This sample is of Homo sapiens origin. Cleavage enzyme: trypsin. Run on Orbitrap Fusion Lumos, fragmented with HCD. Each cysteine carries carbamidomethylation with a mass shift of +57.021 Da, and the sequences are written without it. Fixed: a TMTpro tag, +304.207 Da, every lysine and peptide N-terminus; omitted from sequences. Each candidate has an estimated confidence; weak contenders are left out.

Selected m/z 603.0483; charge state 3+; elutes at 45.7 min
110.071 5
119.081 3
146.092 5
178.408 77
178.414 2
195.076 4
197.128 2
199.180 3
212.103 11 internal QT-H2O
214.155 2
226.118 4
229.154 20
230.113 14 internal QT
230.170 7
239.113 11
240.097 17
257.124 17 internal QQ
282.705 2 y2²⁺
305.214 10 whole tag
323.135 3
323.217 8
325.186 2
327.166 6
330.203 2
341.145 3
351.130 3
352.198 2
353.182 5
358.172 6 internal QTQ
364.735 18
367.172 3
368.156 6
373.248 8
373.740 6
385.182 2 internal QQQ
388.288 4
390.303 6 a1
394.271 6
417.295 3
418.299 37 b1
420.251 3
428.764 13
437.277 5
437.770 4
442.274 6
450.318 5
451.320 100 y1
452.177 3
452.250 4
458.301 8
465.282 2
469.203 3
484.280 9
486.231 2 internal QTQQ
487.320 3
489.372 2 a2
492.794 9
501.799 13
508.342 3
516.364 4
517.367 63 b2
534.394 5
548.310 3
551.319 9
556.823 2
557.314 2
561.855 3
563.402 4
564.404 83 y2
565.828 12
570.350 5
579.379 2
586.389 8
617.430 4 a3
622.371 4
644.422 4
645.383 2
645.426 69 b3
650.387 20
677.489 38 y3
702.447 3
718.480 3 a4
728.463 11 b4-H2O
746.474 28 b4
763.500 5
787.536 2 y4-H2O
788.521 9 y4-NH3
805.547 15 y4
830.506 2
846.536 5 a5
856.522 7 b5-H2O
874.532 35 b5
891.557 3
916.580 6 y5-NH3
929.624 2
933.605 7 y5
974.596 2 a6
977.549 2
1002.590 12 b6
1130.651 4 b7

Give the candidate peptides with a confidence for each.
LVQTQQQLIK
Match confidence: 99%

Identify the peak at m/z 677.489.
The ion at m/z 677.489 is y3, corresponding to the last 3 residues (LIK), charge 1+.

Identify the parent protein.
Sorting nexin-2 (SNX2, O60749), residues 497 to 506.